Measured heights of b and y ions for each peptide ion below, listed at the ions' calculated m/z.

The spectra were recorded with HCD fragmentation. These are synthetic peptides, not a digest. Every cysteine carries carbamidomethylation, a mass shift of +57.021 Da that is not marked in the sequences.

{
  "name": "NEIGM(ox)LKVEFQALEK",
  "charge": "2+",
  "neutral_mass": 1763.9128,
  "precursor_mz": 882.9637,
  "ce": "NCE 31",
  "msms": [[147.113, 38, "y1+"], [244.093, 100, "b2+"], [276.155, 39, "y2+"], [357.177, 50, "b3+"], [389.239, 40, "y3+"], [414.198, 15, "b4+"], [460.277, 36, "y4+"], [561.234, 15, "b5+"], [588.335, 5, "y5+"], [589.300, 4, "b10++"], [653.329, 7, "b11++"], [674.318, 15, "b6+"], [676.368, 7, "y11++"], [688.848, 21, "b12++"], [704.879, 25, "y12++"], [735.404, 25, "y6+"], [761.421, 67, "y13++"], [802.413, 4, "b7+"], [825.942, 16, "y14++"], [864.446, 46, "y7+"], [901.481, 7, "b8+"], [963.515, 64, "y8+"], [1030.524, 15, "b9+"], [1091.609, 54, "y9+"], [1204.694, 24, "y10+"], [1305.651, 5, "b11+"], [1376.688, 14, "b12+"], [1408.750, 23, "y12+"]]
}

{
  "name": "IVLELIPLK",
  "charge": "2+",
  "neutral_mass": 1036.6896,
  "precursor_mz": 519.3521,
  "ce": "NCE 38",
  "msms": [[147.113, 17, "y1+"], [213.160, 29, "b2+"], [260.197, 10, "y2+"], [326.244, 2, "b3+"], [357.250, 100, "y3+"], [455.286, 5, "b4+"], [470.334, 6, "y4+"], [583.418, 4, "y5+"], [712.460, 5, "y6+"], [825.544, 8, "y7+"], [924.613, 1, "y8+"]]
}

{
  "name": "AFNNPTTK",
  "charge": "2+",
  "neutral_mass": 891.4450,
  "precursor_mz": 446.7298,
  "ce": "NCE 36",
  "msms": [[147.113, 21, "y1+"], [219.113, 23, "b2+"], [248.160, 46, "y2+"], [333.156, 5, "b3+"], [349.208, 23, "y3+"], [446.261, 100, "y4+"], [560.304, 25, "y5+"], [674.347, 42, "y6+"], [821.415, 3, "y7+"]]
}

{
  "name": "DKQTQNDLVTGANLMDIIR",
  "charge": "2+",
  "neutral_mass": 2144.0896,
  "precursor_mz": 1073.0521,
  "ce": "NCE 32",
  "msms": [[175.119, 32, "y1+"], [244.129, 19, "b2+"], [288.203, 14, "y2+"], [372.188, 28, "b3+"], [401.287, 36, "y3+"], [473.235, 14, "b4+"], [516.314, 10, "y4+"], [601.294, 15, "b5+"], [647.354, 17, "y5+"], [715.337, 15, "b6+"], [760.439, 12, "y6+"], [830.364, 17, "b7+"], [874.482, 19, "y7+"], [887.462, 4, "y16++"], [943.448, 14, "b8+"], [945.519, 11, "y8+"], [1002.540, 52, "y9+"], [1015.539, 16, "y18++"], [1042.516, 26, "b9+"], [1103.588, 100, "y10+"], [1143.564, 3, "b10+"], [1202.656, 45, "y11+"], [1315.740, 29, "y12+"], [1430.767, 17, "y13+"], [1544.810, 16, "y14+"]]
}

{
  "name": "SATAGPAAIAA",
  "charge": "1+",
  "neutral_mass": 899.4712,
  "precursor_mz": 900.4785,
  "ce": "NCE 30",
  "msms": [[260.124, 14, "b3+"], [388.183, 21, "b5+"], [513.303, 41, "y6+"], [556.273, 37, "b7+"], [570.325, 18, "y7+"], [627.310, 100, "b8+"], [740.394, 46, "b9+"], [811.431, 14, "b10+"]]
}

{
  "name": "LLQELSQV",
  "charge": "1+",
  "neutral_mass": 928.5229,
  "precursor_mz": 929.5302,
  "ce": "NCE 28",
  "msms": [[227.175, 12, "b2+"], [246.145, 9, "y2+"], [333.177, 10, "y3+"], [355.234, 36, "b3+"], [446.261, 8, "y4+"], [484.277, 100, "b4+"], [575.304, 5, "y5+"], [597.361, 47, "b5+"], [684.393, 27, "b6+"], [703.362, 12, "y6+"], [812.451, 14, "b7+"]]
}

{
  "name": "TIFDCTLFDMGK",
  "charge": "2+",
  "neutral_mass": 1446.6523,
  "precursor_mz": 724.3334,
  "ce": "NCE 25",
  "msms": [[204.134, 9, "y2+"], [215.139, 49, "b2+"], [335.175, 7, "y3+"], [362.207, 7, "b3+"], [450.202, 9, "y4+"], [486.220, 6, "y8++"], [597.270, 15, "y5+"], [617.268, 39, "y10++"], [637.265, 4, "b5+"], [673.810, 3, "y11++"], [710.354, 8, "y6+"], [811.402, 13, "y7+"], [971.432, 22, "y8+"], [1086.459, 38, "y9+"], [1233.528, 100, "y10+"]]
}